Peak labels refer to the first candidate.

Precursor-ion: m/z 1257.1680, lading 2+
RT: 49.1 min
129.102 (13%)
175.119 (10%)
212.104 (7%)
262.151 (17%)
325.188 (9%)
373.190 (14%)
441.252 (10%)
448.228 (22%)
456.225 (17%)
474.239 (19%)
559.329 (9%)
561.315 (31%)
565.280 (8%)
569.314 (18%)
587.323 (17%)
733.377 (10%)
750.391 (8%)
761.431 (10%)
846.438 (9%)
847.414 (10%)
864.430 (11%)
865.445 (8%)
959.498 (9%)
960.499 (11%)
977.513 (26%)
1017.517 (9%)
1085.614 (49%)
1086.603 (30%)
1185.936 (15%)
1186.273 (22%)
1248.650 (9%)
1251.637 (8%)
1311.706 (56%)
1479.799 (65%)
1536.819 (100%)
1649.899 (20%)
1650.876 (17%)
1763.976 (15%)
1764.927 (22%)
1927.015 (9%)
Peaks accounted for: 175.119 y1, 262.151 y2, 448.228 y3, 561.315 y4, 761.431 y6, 1085.614 y9, 1311.706 y11, 1479.799 y13, 1536.819 y14, 1649.899 y15, 1927.015 y17, 373.190 b3, 474.239 b4, 587.323 b5, 750.391 b6, 864.430 b7, 977.513 b8, 456.225 b4-H2O, 569.314 b5-H2O, 959.498 b8-H2O, 1017.517 b9-NH3, 559.329 a5, 1248.650 precursor-NH3++, 212.104 internal PN, 325.188 internal PNL
Ranked matches:
* MLQTLYNLGPAPEPNLTVLWSR [0.99]
Modified residues: none
Calculated monoisotopic mass: 2512.3148 Da
Intensity explained: 73%
Cleavages seen: 14 of 21
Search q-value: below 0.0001
Protein: Formate acetyltransferase (Amuc_1543, B2ULH7)
Observed mass: 2512.321 Da

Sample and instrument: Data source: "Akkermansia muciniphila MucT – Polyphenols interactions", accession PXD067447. The sample originates from Akkermansia muciniphila ATCC BAA-835. Recorded for this sample: strain: MucT (ATCC BAA-835); material: cells; medium: basal medium; treatment: vehicle control; time: 12 h. The protein sample was treated with trypsin for digestion. Fragmentation: HCD; instrument: Orbitrap Exploris 480.